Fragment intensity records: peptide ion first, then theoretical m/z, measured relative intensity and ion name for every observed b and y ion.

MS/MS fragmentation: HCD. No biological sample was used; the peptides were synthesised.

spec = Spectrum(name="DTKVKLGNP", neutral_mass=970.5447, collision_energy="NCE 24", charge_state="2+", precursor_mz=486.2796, ms2=[
    (428.766, 100, "y8^2"),
    (116.071, 48, "y1"),
    (856.489, 29, "b8"),
    (378.242, 28, "y7^2"),
    (627.382, 26, "y6"),
    (528.314, 13, "y5"),
    (755.477, 10, "y7"),
    (444.245, 9, "b4"),
    (217.082, 7, "b2"),
    (742.446, 5, "b7"),
    (345.177, 4, "b3"),
    (685.424, 3, "b6"),
    (230.114, 2, "y2"),
    (400.219, 2, "y4"),
    (287.135, 2, "y3"),
    (371.727, 2, "b7^2"),
    (572.340, 1, "b5")
])

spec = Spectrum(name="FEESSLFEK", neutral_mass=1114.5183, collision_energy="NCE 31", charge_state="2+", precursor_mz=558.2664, ms2=[
    (839.415, 100, "y7"),
    (277.118, 73, "b2"),
    (710.372, 38, "y6"),
    (968.457, 34, "y8"),
    (423.224, 21, "y3"),
    (147.113, 18, "y1"),
    (623.340, 12, "y5"),
    (276.155, 11, "y2"),
    (536.308, 8, "y4"),
    (406.161, 7, "b3"),
    (693.309, 2, "b6"),
    (355.690, 1, "y6^2")
])

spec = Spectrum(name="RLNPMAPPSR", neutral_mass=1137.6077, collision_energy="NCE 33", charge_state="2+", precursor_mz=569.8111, ms2=[
    (683.366, 100, "b6"),
    (175.119, 99, "y1"),
    (755.387, 40, "y7"),
    (982.514, 36, "y9"),
    (456.257, 33, "y4"),
    (964.503, 29, "b9"),
    (869.430, 23, "y8"),
    (612.329, 19, "b5"),
    (342.187, 18, "b6^2"),
    (384.235, 18, "b3"),
    (527.294, 9, "y5"),
    (780.419, 9, "b7"),
    (378.197, 8, "y7^2"),
    (306.668, 7, "b5^2"),
    (270.192, 6, "b2"),
    (390.713, 5, "b7^2"),
    (481.288, 4, "b4")
])

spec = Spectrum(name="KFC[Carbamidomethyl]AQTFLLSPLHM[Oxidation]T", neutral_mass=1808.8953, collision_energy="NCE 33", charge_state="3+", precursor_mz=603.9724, ms2=[
    (614.297, 100, "y5"),
    (701.329, 82, "y6"),
    (883.413, 62, "b7"),
    (404.160, 58, "y3"),
    (736.345, 52, "b6"),
    (307.652, 41, "y5^2"),
    (814.413, 40, "y7"),
    (996.497, 38, "b8"),
    (368.676, 23, "b6^2"),
    (635.297, 19, "b5"),
    (351.168, 19, "y6^2"),
    (927.497, 13, "y8"),
    (517.244, 12, "y4"),
    (267.101, 10, "y2"),
    (507.238, 10, "b4"),
    (120.066, 9, "y1"),
    (442.210, 8, "b7^2"),
    (318.152, 7, "b5^2"),
    (436.201, 6, "b3"),
    (498.752, 4, "b8^2"),
    (1109.581, 4, "b9"),
    (598.810, 3, "b10^2"),
    (276.171, 3, "b2"),
    (647.337, 2, "b11^2"),
    (407.710, 2, "y7^2"),
    (772.408, 2, "b13^2"),
    (1074.565, 2, "y9"),
    (555.294, 1, "b9^2"),
    (464.252, 1, "y8^2"),
    (1196.613, 1, "b10"),
    (537.786, 1, "y9^2")
])

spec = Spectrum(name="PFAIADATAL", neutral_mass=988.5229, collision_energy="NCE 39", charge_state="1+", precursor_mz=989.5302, ms2=[
    (316.166, 100, "b3"),
    (245.128, 75, "b2"),
    (429.250, 6, "b4"),
    (500.287, 3, "b5"),
    (615.314, 2, "b6"),
    (203.139, 1, "y2"),
    (132.102, 1, "y1"),
    (686.351, 1, "b7"),
    (787.398, 1, "b8")
])

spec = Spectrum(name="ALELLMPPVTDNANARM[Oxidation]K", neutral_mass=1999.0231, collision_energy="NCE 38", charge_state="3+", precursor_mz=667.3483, ms2=[
    (185.128, 100, "b2"),
    (665.333, 97, "y12^2"),
    (314.171, 68, "b3"),
    (616.806, 38, "y11^2"),
    (1036.484, 28, "y9"),
    (1232.605, 22, "y11"),
    (427.255, 21, "b4"),
    (147.113, 14, "y1"),
    (820.409, 12, "y7"),
    (518.746, 12, "y9^2"),
    (1329.658, 10, "y12"),
    (935.436, 4, "y8"),
    (521.286, 4, "y4"),
    (1135.552, 4, "y10"),
    (540.339, 4, "b5"),
    (730.853, 4, "y13^2"),
    (568.280, 3, "y10^2"),
    (706.366, 3, "y6"),
    (410.708, 3, "y7^2")
])

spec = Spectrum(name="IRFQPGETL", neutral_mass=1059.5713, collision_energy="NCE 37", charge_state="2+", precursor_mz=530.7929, ms2=[
    (545.319, 100, "b4"),
    (828.436, 73, "b7"),
    (233.150, 53, "y2"),
    (699.394, 37, "b6"),
    (132.102, 34, "y1"),
    (417.261, 18, "b3"),
    (270.192, 16, "b2"),
    (516.266, 13, "y5"),
    (929.484, 9, "b8"),
    (273.163, 4, "b4^2"),
    (350.200, 4, "b6^2"),
    (321.690, 3, "b5^2"),
    (414.722, 2, "b7^2"),
    (642.372, 2, "b5"),
    (947.495, 1, "y8"),
    (465.246, 1, "b8^2"),
    (362.192, 1, "y3")
])

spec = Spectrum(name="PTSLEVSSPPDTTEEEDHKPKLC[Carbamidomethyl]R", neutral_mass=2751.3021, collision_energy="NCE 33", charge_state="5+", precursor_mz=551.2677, ms2=[
    (651.311, 100, "y16^3"),
    (673.381, 63, "y5"),
    (528.266, 61, "b5"),
    (618.960, 48, "y15^3"),
    (927.936, 31, "y15^2"),
    (469.771, 28, "y7^2"),
    (656.327, 19, "y10^2"),
    (627.335, 18, "b6"),
    (399.224, 15, "b4"),
    (879.410, 14, "y14^2"),
    (821.896, 12, "y13^2"),
    (199.108, 10, "b2"),
    (175.119, 10, "y1"),
    (286.140, 10, "b3"),
    (527.285, 10, "y8^2"),
    (720.849, 9, "y11^2"),
    (401.242, 7, "y6^2"),
    (313.517, 6, "y7^3"),
    (337.194, 6, "y5^2"),
    (801.476, 5, "y6"),
    (448.234, 5, "y3"),
    (591.806, 5, "y9^2"),
    (586.609, 4, "y14^3"),
    (714.367, 4, "b7"),
    (680.321, 3, "y17^3"),
    (548.267, 3, "y13^3"),
    (976.463, 3, "y16^2"),
    (742.355, 3, "y19^3"),
    (938.535, 3, "y7"),
    (335.150, 2, "y2"),
    (351.859, 2, "y8^3")
])

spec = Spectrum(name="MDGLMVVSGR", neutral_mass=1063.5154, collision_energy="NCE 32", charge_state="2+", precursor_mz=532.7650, ms2=[
    (648.350, 100, "y6"),
    (933.482, 92, "y9"),
    (517.309, 72, "y5"),
    (418.241, 56, "y4"),
    (818.455, 28, "y8"),
    (319.172, 23, "y3"),
    (761.434, 20, "y7"),
    (417.180, 15, "b4"),
    (304.096, 8, "b3"),
    (175.119, 7, "y1"),
    (247.075, 7, "b2"),
    (232.140, 5, "y2"),
    (548.221, 3, "b5"),
    (647.289, 2, "b6"),
    (467.245, 1, "y9^2"),
    (381.221, 1, "y7^2"),
    (746.358, 1, "b7"),
    (324.679, 1, "y6^2")
])

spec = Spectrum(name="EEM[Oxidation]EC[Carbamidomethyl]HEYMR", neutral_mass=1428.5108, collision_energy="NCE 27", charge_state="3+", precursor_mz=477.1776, ms2=[
    (586.220, 100, "y8^2"),
    (512.702, 74, "y7^2"),
    (448.181, 58, "y6^2"),
    (469.223, 25, "y3"),
    (598.265, 21, "y4"),
    (368.166, 18, "y5^2"),
    (175.119, 13, "y1"),
    (650.741, 11, "y9^2"),
    (735.324, 6, "y5"),
    (306.159, 6, "y2")
])

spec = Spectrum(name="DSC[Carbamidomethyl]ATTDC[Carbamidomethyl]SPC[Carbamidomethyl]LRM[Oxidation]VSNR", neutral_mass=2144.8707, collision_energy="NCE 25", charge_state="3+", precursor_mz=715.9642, ms2=[
    (856.879, 100, "y14^2"),
    (806.355, 62, "y13^2"),
    (892.398, 61, "y15^2"),
    (755.832, 30, "y12^2"),
    (698.318, 28, "y11^2"),
    (363.097, 16, "b3"),
    (434.134, 11, "b4"),
    (972.413, 11, "y16^2"),
    (574.787, 9, "y9^2"),
    (618.303, 9, "y10^2"),
    (535.182, 8, "b5"),
    (203.066, 6, "b2"),
    (636.229, 1, "b6")
])

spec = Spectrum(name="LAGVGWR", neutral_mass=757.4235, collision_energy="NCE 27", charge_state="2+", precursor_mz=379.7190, ms2=[
    (574.310, 100, "y5"),
    (645.347, 56, "y6"),
    (185.128, 22, "b2"),
    (418.220, 22, "y3"),
    (175.119, 8, "y1"),
    (242.150, 8, "b3"),
    (517.288, 5, "y4"),
    (361.198, 2, "y2"),
    (259.148, 1, "y4^2"),
    (341.218, 1, "b4"),
    (323.177, 1, "y6^2")
])

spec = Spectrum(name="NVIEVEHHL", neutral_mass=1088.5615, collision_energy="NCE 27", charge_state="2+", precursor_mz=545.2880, ms2=[
    (876.457, 100, "y7"),
    (214.119, 60, "b2"),
    (763.373, 55, "y6"),
    (438.732, 28, "y7^2"),
    (634.331, 24, "y5"),
    (327.203, 14, "b3"),
    (406.220, 12, "y3"),
    (535.262, 11, "y4"),
    (269.161, 10, "y2"),
    (456.245, 5, "b4"),
    (488.267, 5, "y8^2"),
    (479.741, 2, "b8^2"),
    (382.190, 2, "y6^2"),
    (555.314, 1, "b5"),
    (821.415, 1, "b7"),
    (975.526, 1, "y8"),
    (958.474, 1, "b8"),
    (317.669, 1, "y5^2"),
    (684.356, 1, "b6"),
    (132.102, 1, "y1")
])